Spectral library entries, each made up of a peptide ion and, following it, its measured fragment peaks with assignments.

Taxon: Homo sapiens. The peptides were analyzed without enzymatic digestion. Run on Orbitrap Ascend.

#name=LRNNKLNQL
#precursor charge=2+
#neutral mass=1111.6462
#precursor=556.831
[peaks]
136.076: 0.05
146.060: 0.01
188.071: 0.05
205.097: 0.02
223.108: 0.02
242.150: 0.02 "y2-H2O"
243.109: 0.02
243.134: 0.01 "y2-NH3"
257.197: 0.02
260.161: 0.01 "y2"
292.130: 0.01
339.168: 0.01
357.178: 0.01 "y3-NH3"
361.228: 0.02 "b6-H2O²⁺"
369.207: 0.01
473.766: 0.01
498.282: 0.01 "b4"
515.306: 0.02
626.372: 0.04 "b5"
711.467: 0.03 "a6"
721.450: 0.02 "b6-H2O"
733.365: 0.01
739.456: 0.07 "b6"
836.478: 0.03 "b7-NH3"
844.399: 0.01
853.501: 0.06 "b7"
870.523: 0.04
877.417: 0.02
947.507: 0.04
948.457: 0.01
964.533: 0.04 "b8-NH3"
981.544: 0.04
999.571: 0.07 "y8"
1022.517: 0.03
1066.637: 0.04
1078.606: 0.03
1095.628: 0.14
1112.656: 1.00 "precursor"
Confidence: secure